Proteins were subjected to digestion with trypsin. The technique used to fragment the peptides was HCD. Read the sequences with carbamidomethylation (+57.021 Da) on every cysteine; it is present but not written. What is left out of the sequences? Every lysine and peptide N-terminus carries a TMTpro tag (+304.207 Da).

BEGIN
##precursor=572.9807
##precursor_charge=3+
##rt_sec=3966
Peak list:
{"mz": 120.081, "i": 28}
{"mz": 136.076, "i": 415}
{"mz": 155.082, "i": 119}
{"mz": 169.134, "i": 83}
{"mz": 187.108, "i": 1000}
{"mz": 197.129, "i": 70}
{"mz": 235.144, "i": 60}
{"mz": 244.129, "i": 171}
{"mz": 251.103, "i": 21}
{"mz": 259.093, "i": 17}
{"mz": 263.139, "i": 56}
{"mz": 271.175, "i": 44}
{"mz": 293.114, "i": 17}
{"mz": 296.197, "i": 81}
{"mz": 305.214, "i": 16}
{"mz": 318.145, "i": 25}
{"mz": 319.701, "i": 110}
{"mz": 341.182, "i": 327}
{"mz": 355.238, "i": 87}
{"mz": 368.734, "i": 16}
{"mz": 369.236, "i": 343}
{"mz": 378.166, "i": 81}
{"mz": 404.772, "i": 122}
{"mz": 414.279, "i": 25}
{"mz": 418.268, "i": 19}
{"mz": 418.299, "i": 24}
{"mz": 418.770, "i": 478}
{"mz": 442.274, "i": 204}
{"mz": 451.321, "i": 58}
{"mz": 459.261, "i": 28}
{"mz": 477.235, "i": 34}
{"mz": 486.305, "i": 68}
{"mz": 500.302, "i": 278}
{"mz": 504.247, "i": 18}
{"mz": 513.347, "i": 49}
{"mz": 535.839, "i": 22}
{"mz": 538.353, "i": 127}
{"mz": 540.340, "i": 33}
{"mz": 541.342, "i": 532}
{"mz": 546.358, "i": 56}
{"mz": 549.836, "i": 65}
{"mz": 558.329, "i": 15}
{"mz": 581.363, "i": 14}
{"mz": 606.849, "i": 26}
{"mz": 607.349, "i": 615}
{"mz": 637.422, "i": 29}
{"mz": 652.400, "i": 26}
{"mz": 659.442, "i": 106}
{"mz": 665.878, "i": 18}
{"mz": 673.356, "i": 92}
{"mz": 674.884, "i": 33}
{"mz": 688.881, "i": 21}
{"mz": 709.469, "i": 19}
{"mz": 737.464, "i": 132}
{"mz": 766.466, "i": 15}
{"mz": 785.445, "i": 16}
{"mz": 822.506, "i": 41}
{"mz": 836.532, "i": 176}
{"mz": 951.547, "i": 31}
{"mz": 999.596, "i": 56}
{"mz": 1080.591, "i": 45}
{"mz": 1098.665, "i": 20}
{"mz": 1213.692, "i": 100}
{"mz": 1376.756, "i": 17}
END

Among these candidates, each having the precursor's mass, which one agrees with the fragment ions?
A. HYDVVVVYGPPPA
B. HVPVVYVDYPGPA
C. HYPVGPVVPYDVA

B
Ion matches (b and y): 2 for A, 20 for B and 1 for C.

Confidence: 99%
Peak labels:
ion	m/z
immonium Y	136.08
int PG	155.08
int VP-28	169.13
y2	187.11
int VP	197.13
int VY-28	235.14
y3	244.13
int VY	263.14
b2^2+	271.18
int VPV	296.20
intact tag	305.21
int YPG	318.15
b3^2+	319.70
y4	341.18
b4^2+	369.24
int YVD	378.17
a1	414.28
b5^2+	418.77
b1	442.27
int PVVY	459.26
int VYVD	477.24
b6^2+	500.30
y5	504.25
a2	513.35
b2	541.34
b7^2+	549.84
int PVVYV	558.33
b8^2+	607.35
int PVVYVD	673.36
b9^2+	688.88
a4	709.47
b4	737.46
b5	836.53
b6	999.60
b7	1098.67
b8	1213.69
b9	1376.76